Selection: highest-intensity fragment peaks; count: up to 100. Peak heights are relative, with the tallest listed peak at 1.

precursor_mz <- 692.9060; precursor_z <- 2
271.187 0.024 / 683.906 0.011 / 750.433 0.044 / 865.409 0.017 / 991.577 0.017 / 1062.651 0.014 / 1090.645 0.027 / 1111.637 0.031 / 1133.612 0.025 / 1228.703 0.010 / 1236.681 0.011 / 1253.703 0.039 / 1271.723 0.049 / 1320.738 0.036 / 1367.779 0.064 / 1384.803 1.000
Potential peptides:
#1 RPRKPDLQVYL (confidence 0.90)
Matched intensity: 83% | Bond coverage: 5 of 10 | Species: Homo sapiens | Measured neutral mass: 1383.797 Da | Residues the ladder does not order: P2-D6, L7-Q8
Ions assigned:
- p, 1384.803
- b6, 750.433
- b10, 1253.703
- b9, 1090.645
- b8, 991.577
- a9, 1062.651
- p-H2O++, 683.906
- b10-NH3, 1236.681
- y10, 1228.703

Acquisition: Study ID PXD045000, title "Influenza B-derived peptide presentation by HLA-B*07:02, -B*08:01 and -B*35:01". Origin (species): Homo sapiens. The study identifies influenza B virus peptides presented by HLA-B*07:02, -B*08:01 and -B*35:01, using C1R B-lymphoblastoid cells transfected with each allele, infected with influenza B or left uninfected, and profiling HLA class I immunopeptidomes. This deposit holds the uninfected C1R.B*07:02 and C1R.B*35:01 samples, each split into 9 peptide fraction pools. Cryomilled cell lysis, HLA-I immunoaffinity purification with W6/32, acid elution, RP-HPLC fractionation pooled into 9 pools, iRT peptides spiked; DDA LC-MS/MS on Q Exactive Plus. Sample details: strain: C1R.B*07:02; material: B-lymphoblastoid cells; genotype: transfected with HLA-B*07:02; treatment: uninfected; extract: HLA class I peptides immunopurified with W6/32 antibody; fraction: pool 1. The peptides went into the measurement without being digested by a protease.